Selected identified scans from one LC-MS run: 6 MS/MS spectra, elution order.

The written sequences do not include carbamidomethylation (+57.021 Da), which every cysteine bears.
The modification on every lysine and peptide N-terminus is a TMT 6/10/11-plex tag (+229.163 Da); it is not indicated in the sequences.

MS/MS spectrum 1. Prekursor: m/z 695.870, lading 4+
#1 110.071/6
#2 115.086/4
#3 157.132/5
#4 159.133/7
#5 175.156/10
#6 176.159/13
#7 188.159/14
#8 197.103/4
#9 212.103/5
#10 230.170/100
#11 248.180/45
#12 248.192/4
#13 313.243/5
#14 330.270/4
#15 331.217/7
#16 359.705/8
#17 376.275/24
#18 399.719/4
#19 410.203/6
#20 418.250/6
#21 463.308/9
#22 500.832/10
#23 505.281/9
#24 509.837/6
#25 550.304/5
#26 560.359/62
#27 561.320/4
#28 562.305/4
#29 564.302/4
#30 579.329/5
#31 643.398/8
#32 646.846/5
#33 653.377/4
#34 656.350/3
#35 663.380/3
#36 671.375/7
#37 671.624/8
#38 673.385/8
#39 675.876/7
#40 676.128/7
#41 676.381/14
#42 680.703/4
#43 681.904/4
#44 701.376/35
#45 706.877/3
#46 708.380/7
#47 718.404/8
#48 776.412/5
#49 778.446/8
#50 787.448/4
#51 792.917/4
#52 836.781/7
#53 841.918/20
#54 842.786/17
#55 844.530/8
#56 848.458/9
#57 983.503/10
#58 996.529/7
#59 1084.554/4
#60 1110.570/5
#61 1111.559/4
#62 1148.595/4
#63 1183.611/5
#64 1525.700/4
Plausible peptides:
1. TSSGRPPSQPNTQDKT[+79.9663]PSK: 99%
Modifications: phosphorylation on T16
Share of listed intensity explained: 54%
Bonds covered: 12 of 18
Measured neutral mass: 2779.451 Da
Termini: one end was not made by the enzyme
Ion assignments: 230.17 [whole tag], 331.22 [b1], 359.71 [b5^2], 376.28 [y1], 399.72 [b6-17^2], 410.20 [int PPSQ], 418.25 [b2], 463.31 [y2], 500.83 [y5-98^2], 505.28 [b3], 560.36 [y3], 562.31 [b4], 564.30 [b9^2], 643.40 [y4-98], 680.70 [b15^3], 701.38 [b5-17], 718.40 [b5], 778.45 [y10-98^2], 841.92 [b14^2], 983.50 [y13^2], 1110.57 [b9-17]

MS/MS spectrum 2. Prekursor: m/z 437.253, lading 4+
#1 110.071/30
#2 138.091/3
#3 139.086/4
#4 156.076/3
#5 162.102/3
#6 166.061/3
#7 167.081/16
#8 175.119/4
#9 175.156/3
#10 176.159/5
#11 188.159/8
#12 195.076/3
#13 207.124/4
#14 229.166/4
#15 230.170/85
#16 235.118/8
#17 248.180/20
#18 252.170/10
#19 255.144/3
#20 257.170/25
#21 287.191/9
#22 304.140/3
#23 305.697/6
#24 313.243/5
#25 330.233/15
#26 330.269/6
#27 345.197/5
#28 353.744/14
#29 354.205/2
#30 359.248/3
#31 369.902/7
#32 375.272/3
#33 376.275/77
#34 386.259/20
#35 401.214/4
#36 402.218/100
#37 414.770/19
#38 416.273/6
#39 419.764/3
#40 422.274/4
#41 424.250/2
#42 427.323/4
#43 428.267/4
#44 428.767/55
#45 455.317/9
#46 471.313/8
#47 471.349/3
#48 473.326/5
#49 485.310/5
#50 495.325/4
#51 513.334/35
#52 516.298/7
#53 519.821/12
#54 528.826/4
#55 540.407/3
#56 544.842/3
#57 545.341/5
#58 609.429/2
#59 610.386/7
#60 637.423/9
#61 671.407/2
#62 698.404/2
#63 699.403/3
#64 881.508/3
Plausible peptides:
1. GDPKLS[+79.9663]PHK: 99%
Modifications: phosphorylation on S6
Share of listed intensity explained: 64%
Bonds covered: 7 of 8
Measured neutral mass: 1744.983 Da
Termini: one end was not made by the enzyme
Ion assignments: 110.07 [immonium H], 207.12 [int PH-28], 230.17 [whole tag], 235.12 [int PH], 257.17 [y2^2], 287.19 [b1], 305.70 [y3^2], 359.25 [y1-17], 376.28 [y1], 402.22 [b2], 419.76 [b4-18^2], 427.32 [int PK-28], 428.77 [b4^2], 455.32 [int PK], 471.35 [int KL], 485.31 [b5^2], 495.33 [y2-18], 513.33 [y2], 519.82 [b6-98^2], 610.39 [y3]

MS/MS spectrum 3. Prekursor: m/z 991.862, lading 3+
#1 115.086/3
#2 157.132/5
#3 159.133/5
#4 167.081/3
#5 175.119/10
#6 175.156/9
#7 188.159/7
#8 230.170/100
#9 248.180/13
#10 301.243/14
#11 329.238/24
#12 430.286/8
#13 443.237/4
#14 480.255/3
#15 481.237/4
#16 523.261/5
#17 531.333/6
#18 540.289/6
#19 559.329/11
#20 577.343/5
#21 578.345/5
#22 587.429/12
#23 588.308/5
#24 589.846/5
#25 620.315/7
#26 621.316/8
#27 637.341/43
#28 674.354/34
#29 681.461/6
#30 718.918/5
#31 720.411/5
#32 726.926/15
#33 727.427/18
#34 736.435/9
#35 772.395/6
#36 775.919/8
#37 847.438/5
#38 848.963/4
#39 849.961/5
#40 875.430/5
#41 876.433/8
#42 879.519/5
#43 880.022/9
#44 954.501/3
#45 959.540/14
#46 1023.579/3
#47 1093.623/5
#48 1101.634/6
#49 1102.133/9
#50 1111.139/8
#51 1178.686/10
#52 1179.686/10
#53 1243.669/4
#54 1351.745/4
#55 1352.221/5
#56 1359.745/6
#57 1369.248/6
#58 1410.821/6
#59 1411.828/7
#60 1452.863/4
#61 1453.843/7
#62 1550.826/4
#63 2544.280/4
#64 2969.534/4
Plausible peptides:
1. VTEN[+0.9840]GGS[+79.9663]PQGIKSPSKPPGPNR via the M+1 peak: 90%
Modifications: deamidation on N4 and phosphorylation on S7
Share of listed intensity explained: 51%
Bonds covered: 9 of 21
Measured neutral mass: 2972.564 Da (M+1 peak)
Ion assignments: 175.12 [y1], 230.17 [whole tag], 301.24 [a1], 329.24 [b1], 430.29 [b2], 443.24 [y4], 523.26 [y5-17], 531.33 [a3], 540.29 [y5], 559.33 [b3], 589.85 [y9^2], 620.32 [y6-17], 621.32 [y6-17 isotope], 637.34 [y6], 674.35 [b4], 848.96 [b13-98^2], 1178.69 [y9], 1179.69 [y9 isotope]

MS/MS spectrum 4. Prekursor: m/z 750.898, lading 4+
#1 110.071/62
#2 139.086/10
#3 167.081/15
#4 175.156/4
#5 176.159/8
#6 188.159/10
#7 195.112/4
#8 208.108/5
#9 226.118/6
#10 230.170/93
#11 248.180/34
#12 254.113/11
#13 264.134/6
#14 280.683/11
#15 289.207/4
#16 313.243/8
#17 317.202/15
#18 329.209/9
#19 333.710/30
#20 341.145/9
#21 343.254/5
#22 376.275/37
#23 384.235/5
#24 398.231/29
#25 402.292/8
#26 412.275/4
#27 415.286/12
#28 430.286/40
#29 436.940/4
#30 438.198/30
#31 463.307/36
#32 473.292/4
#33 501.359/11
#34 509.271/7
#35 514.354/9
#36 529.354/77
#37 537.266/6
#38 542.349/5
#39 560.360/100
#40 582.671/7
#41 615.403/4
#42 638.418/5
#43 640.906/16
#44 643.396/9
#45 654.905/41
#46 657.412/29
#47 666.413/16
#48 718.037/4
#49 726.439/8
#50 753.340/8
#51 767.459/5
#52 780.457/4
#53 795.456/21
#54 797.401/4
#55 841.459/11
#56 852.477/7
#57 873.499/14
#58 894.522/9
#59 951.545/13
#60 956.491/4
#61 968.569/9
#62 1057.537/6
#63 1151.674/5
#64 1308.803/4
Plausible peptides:
1. SLVHEVGKPPQDVTDDS[+79.9663]PPSK via the M+1 peak: 98%
Modifications: phosphorylation on S17
Share of listed intensity explained: 82%
Bonds covered: 13 of 20
Measured neutral mass: 2999.563 Da (M+1 peak)
Ion assignments: 110.07 [immonium H], 195.11 [int PP], 226.12 [int PQ], 230.17 [whole tag], 280.68 [y3^2], 289.21 [a1], 317.20 [b1], 329.21 [y4^2], 333.71 [b4^2], 341.15 [int PQD], 376.28 [y1], 398.23 [b5^2], 402.29 [a2], 412.28 [b2-18], 415.29 [int GK], 430.29 [b2], 436.94 [b8^3], 438.20 [int PPQD], 463.31 [y2], 501.36 [a3], 514.35 [int VGK], 529.35 [b3], 537.27 [int PPQDV], 542.35 [y3-18], 560.36 [y3], 582.67 [b12^3], 638.42 [a4], 643.40 [int EVGK], 654.91 [b8^2], 657.41 [y4], 666.41 [b4], 726.44 [y5-98], 767.46 [a5], 795.46 [b5], 797.40 [y13-98^2], 841.46 [y6-98], 873.50 [b12^2], 894.52 [b6], 951.55 [b7], 956.49 [y7-98], 1057.54 [y8-98], 1308.80 [b8]

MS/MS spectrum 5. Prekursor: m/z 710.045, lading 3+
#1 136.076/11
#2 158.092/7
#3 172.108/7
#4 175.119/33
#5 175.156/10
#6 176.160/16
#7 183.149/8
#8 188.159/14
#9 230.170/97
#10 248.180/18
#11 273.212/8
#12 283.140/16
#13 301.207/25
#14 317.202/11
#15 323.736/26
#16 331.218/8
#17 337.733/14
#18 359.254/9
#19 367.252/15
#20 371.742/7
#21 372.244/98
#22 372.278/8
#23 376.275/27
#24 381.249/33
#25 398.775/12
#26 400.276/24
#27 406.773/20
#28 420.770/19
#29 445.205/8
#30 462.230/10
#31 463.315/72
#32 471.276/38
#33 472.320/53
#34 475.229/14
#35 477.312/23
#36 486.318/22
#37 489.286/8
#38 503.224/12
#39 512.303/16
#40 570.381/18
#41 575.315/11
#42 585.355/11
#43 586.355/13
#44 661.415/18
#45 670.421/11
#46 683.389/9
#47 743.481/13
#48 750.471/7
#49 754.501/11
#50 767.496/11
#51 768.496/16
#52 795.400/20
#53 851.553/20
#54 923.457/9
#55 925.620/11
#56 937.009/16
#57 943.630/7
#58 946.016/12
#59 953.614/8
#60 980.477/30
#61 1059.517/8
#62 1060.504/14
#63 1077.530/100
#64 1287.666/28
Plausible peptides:
1. SKS[+79.9663]PIPGQGYLGTER: 99%
Modifications: phosphorylation on S3
Share of listed intensity explained: 46%
Bonds covered: 10 of 14
Measured neutral mass: 2127.113 Da
Ion assignments: 136.08 [immonium Y], 158.09 [y1-17], 175.12 [y1], 230.17 [whole tag], 283.14 [int PGQ], 317.20 [b1], 337.73 [b2^2], 372.24 [b3-98^2], 420.77 [b4-98^2], 445.21 [y4-17], 462.23 [y4], 477.31 [b5-98^2], 503.22 [int PGQGY], 575.32 [y5], 743.48 [b3-98], 795.40 [y7], 923.46 [y8], 953.61 [b5-98], 980.48 [y9], 1059.52 [y10-18], 1060.50 [y10-17], 1077.53 [y10], 1287.67 [y12]

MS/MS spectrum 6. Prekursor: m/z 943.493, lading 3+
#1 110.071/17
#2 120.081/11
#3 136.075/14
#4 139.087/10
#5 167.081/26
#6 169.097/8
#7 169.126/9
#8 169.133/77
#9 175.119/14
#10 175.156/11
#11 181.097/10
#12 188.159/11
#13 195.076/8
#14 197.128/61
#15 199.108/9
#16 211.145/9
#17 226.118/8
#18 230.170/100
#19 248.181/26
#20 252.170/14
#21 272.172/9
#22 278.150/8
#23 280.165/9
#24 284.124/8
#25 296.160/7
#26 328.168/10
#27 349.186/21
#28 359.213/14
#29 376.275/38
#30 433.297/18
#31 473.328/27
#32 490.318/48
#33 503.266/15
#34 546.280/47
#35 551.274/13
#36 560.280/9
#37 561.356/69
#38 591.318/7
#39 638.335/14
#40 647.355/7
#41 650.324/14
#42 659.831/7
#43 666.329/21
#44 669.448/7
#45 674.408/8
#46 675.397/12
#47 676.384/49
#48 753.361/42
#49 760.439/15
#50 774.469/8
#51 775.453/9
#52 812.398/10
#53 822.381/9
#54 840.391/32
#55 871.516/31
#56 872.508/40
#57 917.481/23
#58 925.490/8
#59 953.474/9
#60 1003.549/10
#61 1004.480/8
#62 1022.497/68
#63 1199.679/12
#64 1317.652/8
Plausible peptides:
1. EGSYSSLS[+79.9663]PPTLTPVMPVN[+0.9840]AGGK: 90%
Modifications: phosphorylation on S8 and deamidation on N19
Share of listed intensity explained: 51%
Bonds covered: 15 of 22
Measured neutral mass: 2827.457 Da
Ion assignments: 136.08 [immonium Y], 230.17 [whole tag], 278.15 [int PPT-18], 296.16 [int PPT], 328.17 [int PVM], 359.21 [b1], 376.28 [y1], 433.30 [y2], 490.32 [y3], 503.27 [b3], 561.36 [y4], 638.34 [a4], 666.33 [b4], 676.38 [y5], 753.36 [b5], 775.45 [y6], 812.40 [a6], 822.38 [b6-18], 840.39 [b6], 872.51 [y7], 953.47 [b7], 1003.55 [y8], 1022.50 [b8-98], 1199.68 [y10], 1317.65 [b11-98]

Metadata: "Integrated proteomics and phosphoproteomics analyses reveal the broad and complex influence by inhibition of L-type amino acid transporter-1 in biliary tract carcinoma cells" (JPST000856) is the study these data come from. Material from Homo sapiens was analysed. Protease: trypsin. Spectrometer: Q Exactive.